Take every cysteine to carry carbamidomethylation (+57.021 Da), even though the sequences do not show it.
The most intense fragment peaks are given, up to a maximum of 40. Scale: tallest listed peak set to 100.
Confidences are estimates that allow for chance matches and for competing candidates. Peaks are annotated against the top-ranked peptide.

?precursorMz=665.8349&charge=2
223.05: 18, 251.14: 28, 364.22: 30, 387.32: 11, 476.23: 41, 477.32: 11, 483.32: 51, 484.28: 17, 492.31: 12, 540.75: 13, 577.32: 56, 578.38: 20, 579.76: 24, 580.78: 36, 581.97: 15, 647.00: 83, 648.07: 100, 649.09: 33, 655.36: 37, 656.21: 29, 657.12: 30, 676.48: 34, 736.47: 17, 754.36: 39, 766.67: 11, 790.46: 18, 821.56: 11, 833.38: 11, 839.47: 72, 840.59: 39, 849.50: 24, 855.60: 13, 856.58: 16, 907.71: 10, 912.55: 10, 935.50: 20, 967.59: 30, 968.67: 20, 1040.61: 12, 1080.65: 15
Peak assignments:
| m/z | ion |
|---|---|
| 223.05 | a2 |
| 251.14 | b2 |
| 364.22 | b3 |
| 476.23 | y5 |
| 477.32 | y5 13C |
| 492.31 | b4 |
| 540.75 | y10 2+ |
| 577.32 | y6 |
| 578.38 | y6 13C |
| 655.36 | b5 |
| 657.12 | precursor-H2O 2+ |
| 676.48 | y7 |
| 736.47 | b6-H2O |
| 754.36 | b6 |
| 839.47 | y8 |
| 840.59 | y8 13C |
| 855.60 | b7 |
| 912.55 | b8 |
| 967.59 | y9 |
| 968.67 | y9 13C |
| 1040.61 | b9 |
| 1080.65 | y10 |
Possible sequences:
1. SYLQYVTGQSGK - 0.99
PTMs: none; Chemical formula: C59H91N15O20; Calculated mass: 1329.6565 Da; Matched intensity: 54%; Bonds covered: 8 of 11; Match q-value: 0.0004; Residues the ladder does not order: S1-Y2, S10-K12

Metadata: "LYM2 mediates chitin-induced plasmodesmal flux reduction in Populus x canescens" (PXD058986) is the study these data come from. The origin of the sample is Populus tremula x Populus alba. Proteins were digested with trypsin. MS used: LTQ Orbitrap Velos. Fragment m/z values are accurate only to about 0.5.